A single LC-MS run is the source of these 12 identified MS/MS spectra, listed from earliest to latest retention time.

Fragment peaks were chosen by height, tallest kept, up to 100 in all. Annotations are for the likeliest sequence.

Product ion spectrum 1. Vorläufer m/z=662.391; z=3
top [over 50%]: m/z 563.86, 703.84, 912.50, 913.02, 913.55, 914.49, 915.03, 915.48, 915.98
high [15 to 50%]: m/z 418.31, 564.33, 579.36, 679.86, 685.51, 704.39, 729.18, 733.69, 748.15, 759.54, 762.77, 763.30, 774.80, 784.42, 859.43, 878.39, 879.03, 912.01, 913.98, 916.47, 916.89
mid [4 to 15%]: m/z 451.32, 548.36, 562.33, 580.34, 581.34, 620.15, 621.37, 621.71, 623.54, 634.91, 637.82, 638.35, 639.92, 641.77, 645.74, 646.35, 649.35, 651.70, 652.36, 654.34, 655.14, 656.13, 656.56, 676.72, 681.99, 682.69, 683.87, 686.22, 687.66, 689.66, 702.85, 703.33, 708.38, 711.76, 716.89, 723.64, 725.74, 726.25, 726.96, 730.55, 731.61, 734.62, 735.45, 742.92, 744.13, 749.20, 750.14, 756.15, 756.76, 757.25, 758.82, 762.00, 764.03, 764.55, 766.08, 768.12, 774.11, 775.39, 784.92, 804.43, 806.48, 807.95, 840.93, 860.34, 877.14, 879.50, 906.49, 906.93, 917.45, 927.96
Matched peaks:
y(1)	451.32
y(2)	579.36
y(4)++	563.86
y(5)++	621.37
y(7)++	784.42
b(1)	418.31
b(4)	859.43
b(5)++	646.35
b(6)++	703.84
b(7)++	768.12
y(2) M+1	580.34
b(4) M+1	860.34
Suggested sequence: [TMTpro]-LYYDK[TMTpro]DQK[TMTpro]
Assignment confidence: 99%
PTMs: a TMTpro tag on the N-terminus, a TMTpro tag on K5 and a TMTpro tag on K8
Precursor neutral mass: 1984.151 Da
Residues whose order the peaks leave open: none

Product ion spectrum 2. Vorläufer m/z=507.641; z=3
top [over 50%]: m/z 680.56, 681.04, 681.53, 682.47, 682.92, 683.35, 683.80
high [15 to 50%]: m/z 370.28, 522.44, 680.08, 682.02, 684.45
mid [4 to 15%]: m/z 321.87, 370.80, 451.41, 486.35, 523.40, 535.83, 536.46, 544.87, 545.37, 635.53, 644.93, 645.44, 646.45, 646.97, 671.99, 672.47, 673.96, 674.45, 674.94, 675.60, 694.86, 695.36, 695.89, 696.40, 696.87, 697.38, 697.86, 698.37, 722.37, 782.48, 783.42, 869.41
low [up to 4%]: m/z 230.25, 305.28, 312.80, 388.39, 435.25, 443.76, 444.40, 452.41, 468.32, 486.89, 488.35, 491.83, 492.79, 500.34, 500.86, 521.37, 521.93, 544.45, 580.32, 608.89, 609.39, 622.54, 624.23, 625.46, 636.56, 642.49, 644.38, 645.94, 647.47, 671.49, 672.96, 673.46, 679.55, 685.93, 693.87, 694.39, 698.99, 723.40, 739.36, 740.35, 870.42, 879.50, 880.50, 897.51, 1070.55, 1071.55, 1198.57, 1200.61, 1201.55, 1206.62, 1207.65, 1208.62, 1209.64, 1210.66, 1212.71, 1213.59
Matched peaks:
y(1)	451.41
y(2)	522.44
y(3)	635.53
y(4)	782.48
b(3)	739.36
b(3)++	370.28
b(4)++	443.76
b(5)++	500.34
b(6)++	535.83
b(4)-NH3	869.41
y(1) M+1	452.41
y(2) M+1	523.40
y(3) M+1	636.56
b(3) M+1	740.35
y(4) M+1	783.42
b(4)-NH3 M+1	870.42
Suggested sequence: [TMTpro]-YRDFLAK[TMTpro]
Assignment confidence: 90%
PTMs: a TMTpro tag on the N-terminus and a TMTpro tag on K7
Precursor neutral mass: 1519.901 Da
Residues whose order the peaks leave open: Y1-D3

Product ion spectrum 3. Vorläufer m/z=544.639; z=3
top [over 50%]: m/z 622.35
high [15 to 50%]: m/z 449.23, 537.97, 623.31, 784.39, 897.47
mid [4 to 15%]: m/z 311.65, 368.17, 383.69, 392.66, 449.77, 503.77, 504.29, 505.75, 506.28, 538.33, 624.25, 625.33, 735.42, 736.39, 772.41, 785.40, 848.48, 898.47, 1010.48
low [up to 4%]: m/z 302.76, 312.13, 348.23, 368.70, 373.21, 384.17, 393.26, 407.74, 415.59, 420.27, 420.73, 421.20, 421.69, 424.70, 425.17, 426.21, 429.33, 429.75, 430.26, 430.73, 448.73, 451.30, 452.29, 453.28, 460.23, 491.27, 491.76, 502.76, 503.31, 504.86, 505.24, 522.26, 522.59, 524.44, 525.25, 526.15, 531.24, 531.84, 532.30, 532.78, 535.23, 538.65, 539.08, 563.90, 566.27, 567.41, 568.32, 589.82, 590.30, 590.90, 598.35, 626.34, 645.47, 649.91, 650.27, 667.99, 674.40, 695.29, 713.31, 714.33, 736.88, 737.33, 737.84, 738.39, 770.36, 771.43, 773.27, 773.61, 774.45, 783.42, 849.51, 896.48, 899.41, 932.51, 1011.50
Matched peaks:
y(2)	312.13
y(3)	426.21
y(4)	525.25
y(5)	622.35
y(5)++	311.65
y(6)	735.42
y(6)++	368.17
y(7)	848.48
y(10)++	590.90
b(3)	713.31
b(4)	784.39
b(4)++	392.66
b(5)	897.47
b(5)++	449.23
b(6)	1010.48
b(6)++	505.75
y(4) M+1	526.15
y(5) M+1	623.31
y(6) M+1	736.39
b(4) M+1	785.40
y(7) M+1	849.51
b(5) M+1	898.47
b(6) M+1	1011.50
Suggested sequence: [TMTpro]-FC[Carbamidomethyl]TALLPVNHR
Assignment confidence: 99%
PTMs: a TMTpro tag on the N-terminus and carbamidomethylation on C2
Precursor neutral mass: 1630.895 Da
Residues whose order the peaks leave open: C2-T3, H10-R11

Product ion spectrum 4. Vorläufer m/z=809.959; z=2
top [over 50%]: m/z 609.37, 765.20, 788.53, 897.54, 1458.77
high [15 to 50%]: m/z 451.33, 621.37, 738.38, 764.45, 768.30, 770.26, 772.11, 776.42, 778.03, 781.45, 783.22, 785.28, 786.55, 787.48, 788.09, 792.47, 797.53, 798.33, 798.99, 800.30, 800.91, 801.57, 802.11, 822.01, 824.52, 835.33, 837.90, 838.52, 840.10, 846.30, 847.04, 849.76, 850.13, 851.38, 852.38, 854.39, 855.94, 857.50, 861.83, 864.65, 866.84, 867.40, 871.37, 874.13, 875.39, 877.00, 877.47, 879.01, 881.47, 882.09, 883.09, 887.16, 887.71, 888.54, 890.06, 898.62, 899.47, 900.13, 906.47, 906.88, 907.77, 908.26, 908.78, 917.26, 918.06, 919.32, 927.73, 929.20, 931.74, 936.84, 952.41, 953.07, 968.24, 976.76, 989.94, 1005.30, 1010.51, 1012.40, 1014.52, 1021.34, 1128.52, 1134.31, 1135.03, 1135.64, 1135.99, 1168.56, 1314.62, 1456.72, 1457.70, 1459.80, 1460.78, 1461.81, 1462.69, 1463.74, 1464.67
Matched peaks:
y(1)	451.33
y(3)	609.37
y(4)	738.38
y(5)	851.38
y(6)	1014.52
y(7)	1128.52
b(3)	768.30
b(4)	881.47
b(5)	1010.51
b(7)	1168.56
p-H2O++	800.91
Suggested sequence: [TMTpro]-WNYIEGTK[TMTpro]
Assignment confidence: 90%
PTMs: a TMTpro tag on the N-terminus and a TMTpro tag on K8
Precursor neutral mass: 1617.903 Da
Residues whose order the peaks leave open: G6-T7

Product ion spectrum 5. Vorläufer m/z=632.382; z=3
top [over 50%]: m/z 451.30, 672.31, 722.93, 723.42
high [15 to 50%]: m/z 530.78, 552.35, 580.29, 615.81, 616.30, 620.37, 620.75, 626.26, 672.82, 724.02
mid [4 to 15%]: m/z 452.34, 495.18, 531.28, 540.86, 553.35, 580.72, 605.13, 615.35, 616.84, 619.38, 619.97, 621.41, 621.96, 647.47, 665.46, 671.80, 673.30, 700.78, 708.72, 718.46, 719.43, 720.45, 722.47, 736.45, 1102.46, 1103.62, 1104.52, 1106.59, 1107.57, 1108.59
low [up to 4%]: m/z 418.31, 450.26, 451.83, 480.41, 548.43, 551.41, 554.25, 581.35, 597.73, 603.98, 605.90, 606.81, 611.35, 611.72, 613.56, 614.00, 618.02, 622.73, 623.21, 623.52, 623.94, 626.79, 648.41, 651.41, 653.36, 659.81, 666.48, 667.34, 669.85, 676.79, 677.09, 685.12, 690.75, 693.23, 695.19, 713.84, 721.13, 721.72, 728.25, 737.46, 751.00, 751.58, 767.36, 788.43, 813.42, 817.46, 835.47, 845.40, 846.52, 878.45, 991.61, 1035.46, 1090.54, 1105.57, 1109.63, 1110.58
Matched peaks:
y(1)	451.30
y(2)	552.35
y(3)	665.46
y(4)	736.45
y(5)	835.47
b(7)++	530.78
b(8)++	580.29
b(9)++	615.81
b(10)++	672.31
b(11)++	722.93
y(2) M+1	553.35
y(3) M+1	666.48
y(4) M+1	737.46
Suggested sequence: [TMTpro]-QQPM[Oxidation]ALAVALTK[TMTpro]
Assignment confidence: 99%
PTMs: a TMTpro tag on the N-terminus, oxidation on M4 and a TMTpro tag on K12
Precursor neutral mass: 1894.124 Da
Residues whose order the peaks leave open: Q1-A7

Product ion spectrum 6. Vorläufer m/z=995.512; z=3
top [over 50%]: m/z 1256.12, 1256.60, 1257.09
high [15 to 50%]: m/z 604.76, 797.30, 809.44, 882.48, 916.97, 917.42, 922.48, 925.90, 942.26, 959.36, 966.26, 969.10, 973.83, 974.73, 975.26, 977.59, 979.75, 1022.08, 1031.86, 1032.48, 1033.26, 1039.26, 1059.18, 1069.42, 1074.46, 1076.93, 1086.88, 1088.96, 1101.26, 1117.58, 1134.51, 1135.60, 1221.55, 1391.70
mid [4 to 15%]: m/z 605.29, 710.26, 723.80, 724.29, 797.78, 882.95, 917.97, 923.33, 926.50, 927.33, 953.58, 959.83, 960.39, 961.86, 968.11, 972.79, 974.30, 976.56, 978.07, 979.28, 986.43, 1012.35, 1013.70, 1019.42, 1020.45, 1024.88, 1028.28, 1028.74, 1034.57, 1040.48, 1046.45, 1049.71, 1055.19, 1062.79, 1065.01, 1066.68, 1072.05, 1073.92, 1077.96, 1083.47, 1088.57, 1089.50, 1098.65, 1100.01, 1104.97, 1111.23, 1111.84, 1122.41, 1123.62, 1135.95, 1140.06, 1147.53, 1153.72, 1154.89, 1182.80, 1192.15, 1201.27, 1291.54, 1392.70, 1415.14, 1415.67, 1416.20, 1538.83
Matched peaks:
y(4)	809.44
y(5)	922.48
y(7)	1134.51
y(8)	1221.55
y(10)	1391.70
y(11)	1538.83
b(7)	986.43
b(10)++	723.80
b(13)++	882.48
b(14)++	925.90
b(17)++	1088.57
y(5) M+1	923.33
y(7) M+1	1135.60
y(10) M+1	1392.70
Suggested sequence: [TMTpro]-VGPNSVQC[Carbamidomethyl]YHFGLSPDLPTC[Carbamidomethyl]K[TMTpro]
Assignment confidence: 90%
PTMs: a TMTpro tag on the N-terminus, carbamidomethylation on C8, carbamidomethylation on C20 and a TMTpro tag on K21
Precursor neutral mass: 2983.514 Da
Residues whose order the peaks leave open: V1-Q7, C8-H10, G12-L13, P15-D16, P18-K21

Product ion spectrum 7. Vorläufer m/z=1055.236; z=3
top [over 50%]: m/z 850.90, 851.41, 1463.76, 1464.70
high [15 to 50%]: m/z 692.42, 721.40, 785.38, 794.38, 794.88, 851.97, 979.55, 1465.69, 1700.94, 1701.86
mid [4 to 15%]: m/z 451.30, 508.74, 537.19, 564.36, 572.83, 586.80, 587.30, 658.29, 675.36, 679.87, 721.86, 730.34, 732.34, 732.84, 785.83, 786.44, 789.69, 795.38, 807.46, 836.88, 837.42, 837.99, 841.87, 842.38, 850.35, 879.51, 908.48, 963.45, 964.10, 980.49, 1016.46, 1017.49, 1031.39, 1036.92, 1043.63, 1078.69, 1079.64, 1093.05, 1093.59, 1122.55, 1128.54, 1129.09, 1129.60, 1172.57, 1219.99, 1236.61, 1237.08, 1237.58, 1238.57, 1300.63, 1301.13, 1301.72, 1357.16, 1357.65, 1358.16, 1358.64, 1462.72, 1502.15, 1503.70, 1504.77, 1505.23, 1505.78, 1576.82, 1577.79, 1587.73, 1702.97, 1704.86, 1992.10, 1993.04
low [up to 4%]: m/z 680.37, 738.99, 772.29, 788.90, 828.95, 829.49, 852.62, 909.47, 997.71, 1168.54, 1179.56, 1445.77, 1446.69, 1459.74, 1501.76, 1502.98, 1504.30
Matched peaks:
y(1)	451.30
y(2)	564.36
y(3)	692.42
y(4)	807.46
y(5)	908.48
y(6)	979.55
y(7)	1078.69
y(8)	1238.57
y(10)	1463.76
y(10)++	732.34
y(11)	1576.82
y(11)++	788.90
y(12)	1704.86
y(14)	1992.10
b(5)	879.51
b(6)	1016.46
b(6)++	508.74
b(7)++	537.19
b(8)	1172.57
b(8)++	586.80
b(9)++	679.87
b(10)	1459.74
b(10)++	730.34
b(11)	1587.73
b(11)++	794.38
b(12)	1700.94
b(12)++	850.90
b(14)++	963.45
b(15)++	1043.63
b(16)++	1093.05
b(17)++	1128.54
b(19)++	1237.08
b(20)++	1301.13
b(21)++	1357.65
y(3)-NH3	675.36
y(10)-H2O	1445.77
b(11)-H2O++	785.38
y(5) M+1	909.47
y(6) M+1	980.49
b(6) M+1	1017.49
y(7) M+1	1079.64
y(10) M+1	1464.70
y(11) M+1	1577.79
b(12) M+1	1701.86
y(14) M+1	1993.04
Suggested sequence: [TMTpro]-SITC[Carbamidomethyl]IHGVWTQLPQC[Carbamidomethyl]VATDQLK[TMTpro]
Assignment confidence: 99%
PTMs: a TMTpro tag on the N-terminus, carbamidomethylation on C4, carbamidomethylation on C15 and a TMTpro tag on K22
Precursor neutral mass: 3162.686 Da
Residues whose order the peaks leave open: S1-I5, P13-Q14

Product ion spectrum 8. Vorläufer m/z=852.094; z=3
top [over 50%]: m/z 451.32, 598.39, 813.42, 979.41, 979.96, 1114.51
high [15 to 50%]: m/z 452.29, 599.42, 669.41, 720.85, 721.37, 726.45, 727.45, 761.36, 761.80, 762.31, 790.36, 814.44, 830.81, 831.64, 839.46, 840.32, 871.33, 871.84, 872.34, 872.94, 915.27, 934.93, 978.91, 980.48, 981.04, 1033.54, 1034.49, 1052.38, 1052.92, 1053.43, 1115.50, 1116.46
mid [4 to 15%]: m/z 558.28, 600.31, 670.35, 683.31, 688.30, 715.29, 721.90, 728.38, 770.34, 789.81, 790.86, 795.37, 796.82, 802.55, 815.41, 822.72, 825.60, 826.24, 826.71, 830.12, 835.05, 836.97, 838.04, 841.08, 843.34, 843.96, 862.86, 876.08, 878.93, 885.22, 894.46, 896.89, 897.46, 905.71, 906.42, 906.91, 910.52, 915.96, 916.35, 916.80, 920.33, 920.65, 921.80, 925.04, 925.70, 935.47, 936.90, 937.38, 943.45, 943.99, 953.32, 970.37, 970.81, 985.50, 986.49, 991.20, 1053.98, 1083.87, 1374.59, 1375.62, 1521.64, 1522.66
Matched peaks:
y(1)	451.32
y(2)	598.39
y(3)	669.41
y(4)	726.45
y(5)	813.42
y(7)	1033.54
y(10)++	721.37
y(14)++	936.90
b(3)	683.31
b(4)	770.34
b(6)	985.50
b(7)	1114.51
b(9)	1374.59
b(10)	1521.64
b(10)++	761.80
b(11)++	789.81
b(12)++	871.84
b(13)++	915.27
b(14)++	943.45
b(15)++	979.41
b(16)++	1052.92
y(1) M+1	452.29
y(2) M+1	599.42
y(3) M+1	670.35
y(4) M+1	727.45
y(5) M+1	814.44
b(6) M+1	986.49
y(7) M+1	1034.49
b(7) M+1	1115.50
b(9) M+1	1375.62
Suggested sequence: [TMTpro]-C[Carbamidomethyl]AFSSQEPYFGYSGAFK[TMTpro]
Assignment confidence: 99%
PTMs: a TMTpro tag on the N-terminus, carbamidomethylation on C1 and a TMTpro tag on K17
Precursor neutral mass: 2553.260 Da
Residues whose order the peaks leave open: C1-F3, S5-Q6, P8-Y9

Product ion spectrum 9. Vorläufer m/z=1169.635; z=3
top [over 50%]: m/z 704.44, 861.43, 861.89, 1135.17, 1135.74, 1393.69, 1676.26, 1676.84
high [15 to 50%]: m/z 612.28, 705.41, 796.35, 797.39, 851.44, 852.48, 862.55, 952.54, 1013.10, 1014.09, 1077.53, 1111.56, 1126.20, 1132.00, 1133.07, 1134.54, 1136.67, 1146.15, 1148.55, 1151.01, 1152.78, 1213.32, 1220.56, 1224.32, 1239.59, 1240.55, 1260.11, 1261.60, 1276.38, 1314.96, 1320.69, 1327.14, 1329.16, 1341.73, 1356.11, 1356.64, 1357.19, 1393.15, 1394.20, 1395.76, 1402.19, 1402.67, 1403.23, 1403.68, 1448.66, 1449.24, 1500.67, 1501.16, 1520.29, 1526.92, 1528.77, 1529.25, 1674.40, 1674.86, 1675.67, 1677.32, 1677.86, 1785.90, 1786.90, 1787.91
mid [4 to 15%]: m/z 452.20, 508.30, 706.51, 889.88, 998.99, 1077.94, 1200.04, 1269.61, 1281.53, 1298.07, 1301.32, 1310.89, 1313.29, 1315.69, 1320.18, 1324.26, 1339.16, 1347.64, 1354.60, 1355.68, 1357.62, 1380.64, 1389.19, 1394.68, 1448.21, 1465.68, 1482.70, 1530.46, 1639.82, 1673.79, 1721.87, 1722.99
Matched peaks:
y(2)	508.30
y(4)	704.44
y(5)	851.44
y(6)	952.54
y(9)	1239.59
y(10)	1354.60
y(11)	1482.70
y(14)	1785.90
y(20)++	1356.64
y(22)++	1448.66
b(1)	452.20
b(2)	612.28
b(4)	796.35
b(10)	1721.87
b(10)++	861.43
b(13)++	1013.10
b(14)++	1077.53
b(15)++	1134.54
b(19)++	1329.16
b(20)++	1402.67
b(23)++	1529.25
y(11)-NH3	1465.68
y(4) M+1	705.41
b(4) M+1	797.39
y(5) M+1	852.48
y(9) M+1	1240.55
y(10) M+1	1355.68
b(10) M+1	1722.99
y(14) M+1	1786.90
Suggested sequence: [TMTpro]-FC[Carbamidomethyl]PSPPALK[TMTpro]DGFVQDEGTTFPVGK[TMTpro]
Assignment confidence: 99%
PTMs: a TMTpro tag on the N-terminus, carbamidomethylation on C2, a TMTpro tag on K9 and a TMTpro tag on K24
Precursor neutral mass: 3505.883 Da
Residues whose order the peaks leave open: P3-S4, P5-D10, G11-V13, E16-T18, P21-V22

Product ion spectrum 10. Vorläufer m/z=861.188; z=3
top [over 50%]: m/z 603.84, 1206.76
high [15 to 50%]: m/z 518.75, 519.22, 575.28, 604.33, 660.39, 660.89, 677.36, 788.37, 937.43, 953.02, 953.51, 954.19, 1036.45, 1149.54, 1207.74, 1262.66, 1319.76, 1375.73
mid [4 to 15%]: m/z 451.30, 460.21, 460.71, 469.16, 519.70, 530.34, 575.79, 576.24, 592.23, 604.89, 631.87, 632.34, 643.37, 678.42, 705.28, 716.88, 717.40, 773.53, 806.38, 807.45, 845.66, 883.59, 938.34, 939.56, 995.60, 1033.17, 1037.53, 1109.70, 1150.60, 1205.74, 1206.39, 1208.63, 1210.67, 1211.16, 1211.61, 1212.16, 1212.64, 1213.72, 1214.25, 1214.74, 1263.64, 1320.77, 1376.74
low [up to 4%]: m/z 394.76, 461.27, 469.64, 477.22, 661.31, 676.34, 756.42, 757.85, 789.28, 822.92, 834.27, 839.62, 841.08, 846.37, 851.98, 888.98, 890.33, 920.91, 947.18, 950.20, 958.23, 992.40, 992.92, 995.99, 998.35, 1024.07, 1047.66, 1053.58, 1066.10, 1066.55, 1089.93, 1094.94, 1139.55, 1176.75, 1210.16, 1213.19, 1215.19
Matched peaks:
y(1)	451.30
y(3)	677.36
y(4)	1109.70
y(5)	1206.76
y(5)++	603.84
y(6)	1319.76
y(7)++	716.88
y(8)++	773.53
y(12)++	995.60
b(2)	477.22
b(3)	592.23
b(4)	705.28
b(5)	806.38
b(6)	937.43
b(7)	1036.45
b(7)++	518.75
b(8)	1149.54
b(8)++	575.28
b(9)	1262.66
b(9)++	631.87
b(10)	1375.73
b(12)++	953.02
b(14)++	1066.10
b(5)-H2O	788.37
y(3)-NH3 or y(6)++	660.39
y(3) M+1	678.42
b(5)-H2O M+1	789.28
b(6) M+1	938.34
b(7) M+1	1037.53
b(8) M+1	1150.60
y(5) M+1	1207.74
b(9) M+1	1263.64
y(6) M+1	1320.77
b(10) M+1	1376.74
Suggested sequence: [TMTpro]-GDDITMVLILPK[TMTpro]PEK[TMTpro]
Assignment confidence: 99%
PTMs: a TMTpro tag on the N-terminus, a TMTpro tag on K12 and a TMTpro tag on K15
Precursor neutral mass: 2580.542 Da
Residues whose order the peaks leave open: G1-D2, P13-E14

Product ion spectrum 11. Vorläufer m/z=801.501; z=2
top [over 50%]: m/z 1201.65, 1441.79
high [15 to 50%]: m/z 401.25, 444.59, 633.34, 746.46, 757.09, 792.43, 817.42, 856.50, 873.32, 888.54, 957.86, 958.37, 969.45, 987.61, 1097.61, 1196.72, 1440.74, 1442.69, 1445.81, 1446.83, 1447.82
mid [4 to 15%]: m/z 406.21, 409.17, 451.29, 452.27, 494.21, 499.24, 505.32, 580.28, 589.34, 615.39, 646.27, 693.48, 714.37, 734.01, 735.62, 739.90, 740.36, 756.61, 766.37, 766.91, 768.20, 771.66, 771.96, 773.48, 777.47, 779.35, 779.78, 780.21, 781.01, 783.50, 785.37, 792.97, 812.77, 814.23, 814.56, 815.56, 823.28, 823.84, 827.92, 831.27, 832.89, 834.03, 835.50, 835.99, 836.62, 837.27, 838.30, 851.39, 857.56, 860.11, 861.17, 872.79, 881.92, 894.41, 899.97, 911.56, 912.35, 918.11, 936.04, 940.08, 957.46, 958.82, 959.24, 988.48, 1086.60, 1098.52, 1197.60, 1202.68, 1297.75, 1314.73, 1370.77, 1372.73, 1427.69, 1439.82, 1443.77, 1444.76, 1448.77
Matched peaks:
y(3)	401.25
y(6)	714.37
y(7)	785.37
y(8)	856.50
y(10)	1097.61
y(11)	1196.72
b(1)	406.21
b(2)	505.32
b(3)	633.34
b(4)	746.46
b(5)	817.42
b(6)	888.54
b(7)	987.61
b(8)	1086.60
b(9)	1201.65
b(10)	1314.73
y(4)-NH3	499.24
b(10)-NH3	1297.75
y(5) or b(3)-H2O	615.39
y(9) or b(7)-H2O	969.45
p-H2O++	792.43
y(8) M+1	857.56
b(7) M+1	988.48
y(10) M+1	1098.52
y(11) M+1	1197.60
b(9) M+1	1202.68
Suggested sequence: [TMTpro]-TVQIAAVVDIIR
Assignment confidence: 99%
PTMs: a TMTpro tag on the N-terminus
Precursor neutral mass: 1600.987 Da
Residues whose order the peaks leave open: I11-R12

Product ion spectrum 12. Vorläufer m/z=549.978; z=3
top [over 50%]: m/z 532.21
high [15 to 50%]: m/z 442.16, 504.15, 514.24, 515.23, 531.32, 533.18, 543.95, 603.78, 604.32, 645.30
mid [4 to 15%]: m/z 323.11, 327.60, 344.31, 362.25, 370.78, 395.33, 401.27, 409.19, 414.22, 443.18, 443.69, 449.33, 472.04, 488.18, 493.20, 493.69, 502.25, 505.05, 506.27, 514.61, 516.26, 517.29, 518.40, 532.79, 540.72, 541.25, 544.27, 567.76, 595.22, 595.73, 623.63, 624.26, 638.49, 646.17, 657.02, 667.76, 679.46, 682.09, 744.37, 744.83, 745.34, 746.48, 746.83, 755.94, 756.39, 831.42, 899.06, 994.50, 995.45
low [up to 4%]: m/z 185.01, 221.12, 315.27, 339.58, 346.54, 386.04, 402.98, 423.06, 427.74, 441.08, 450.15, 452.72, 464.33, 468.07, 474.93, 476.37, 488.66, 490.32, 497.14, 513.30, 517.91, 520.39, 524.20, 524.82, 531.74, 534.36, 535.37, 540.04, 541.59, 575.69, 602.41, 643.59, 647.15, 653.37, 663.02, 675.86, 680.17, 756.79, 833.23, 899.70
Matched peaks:
y(3)	401.27
y(4)	514.24
y(5)	645.30
y(6)	744.37
y(7)	831.42
y(8)	994.50
y(10)++	603.78
b(1)	442.16
b(6)++	502.25
b(7)++	567.76
b(5)-H2O++	443.69
b(6)-H2O++	493.20
a(1)	414.22
p-H2O+++	543.95
b(1) M+1	443.18
y(5) M+1	646.17
y(8) M+1	995.45
Suggested sequence: [TMTpro]-HPDYSVMLLLR
Assignment confidence: 99%
PTMs: a TMTpro tag on the N-terminus
Precursor neutral mass: 1646.912 Da
Residues whose order the peaks leave open: P2-D3, L9-R11

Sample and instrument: The sample was sourced from Macaca mulatta. For digestion, trypsin was used. Acquisition was done on Orbitrap Fusion. Fragment masses are of low resolution, good to about 0.5 m/z.